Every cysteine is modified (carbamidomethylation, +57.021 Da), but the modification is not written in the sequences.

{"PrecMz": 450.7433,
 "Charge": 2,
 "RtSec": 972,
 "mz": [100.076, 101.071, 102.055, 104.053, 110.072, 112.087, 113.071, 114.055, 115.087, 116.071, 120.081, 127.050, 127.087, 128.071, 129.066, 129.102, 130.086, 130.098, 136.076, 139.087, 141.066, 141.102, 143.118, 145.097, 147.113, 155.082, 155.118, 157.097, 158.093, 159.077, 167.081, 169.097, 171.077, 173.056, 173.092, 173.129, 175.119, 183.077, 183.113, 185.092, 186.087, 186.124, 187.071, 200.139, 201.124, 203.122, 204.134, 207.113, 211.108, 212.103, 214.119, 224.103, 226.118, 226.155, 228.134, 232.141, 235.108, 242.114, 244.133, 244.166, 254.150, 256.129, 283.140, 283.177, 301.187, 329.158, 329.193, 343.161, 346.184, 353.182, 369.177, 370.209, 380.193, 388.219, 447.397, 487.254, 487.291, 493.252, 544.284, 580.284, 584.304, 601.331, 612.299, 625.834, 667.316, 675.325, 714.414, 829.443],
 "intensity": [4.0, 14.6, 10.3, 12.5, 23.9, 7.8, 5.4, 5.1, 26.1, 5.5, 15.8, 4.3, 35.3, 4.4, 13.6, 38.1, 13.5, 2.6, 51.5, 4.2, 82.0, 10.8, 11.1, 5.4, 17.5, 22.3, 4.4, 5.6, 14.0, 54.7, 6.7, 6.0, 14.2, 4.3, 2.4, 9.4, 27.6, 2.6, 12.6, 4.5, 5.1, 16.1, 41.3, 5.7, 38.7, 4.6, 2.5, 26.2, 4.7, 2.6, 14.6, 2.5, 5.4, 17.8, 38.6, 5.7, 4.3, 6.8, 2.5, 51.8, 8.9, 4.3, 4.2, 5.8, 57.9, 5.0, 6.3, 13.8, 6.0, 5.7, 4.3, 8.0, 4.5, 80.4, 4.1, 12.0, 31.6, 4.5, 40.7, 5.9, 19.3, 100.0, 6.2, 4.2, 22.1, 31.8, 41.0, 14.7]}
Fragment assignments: y1 = 147.11 | y2 = 244.17 | y3 = 301.19 | y4 = 388.22 | y5 = 487.29 | y6 = 601.33 | y7 = 714.41 | y8 = 829.44 | b2 = 187.07 | y1-H2O = 129.10 | y1-NH3 = 130.09 | y2-H2O = 226.16 | y3-H2O = 283.18 | y4-H2O = 370.21 | y6-NH3 = 584.30 | a2 = 159.08 | int SGP-H2O = 224.10 | int SGP = 242.11 | int DIN = 343.16
Sequences that fit:
  ADINVSGPK - almost certain
Calculated monoisotopic mass: 899.4712 Da; Protein: AHNAK nucleoprotein (AHNAK, A0A3Q2HJF2); Protein's organism: Equus caballus; Precursor neutral mass: 899.472 Da

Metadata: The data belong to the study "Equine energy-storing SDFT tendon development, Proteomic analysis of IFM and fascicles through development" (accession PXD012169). Organism: Equus caballus. Recorded for this sample: material: superficial digital flexor tendon interfascicular matrix; time: 1-2 years. Enzyme used for proteolysis: trypsin. For these measurements the instrument was Q Exactive.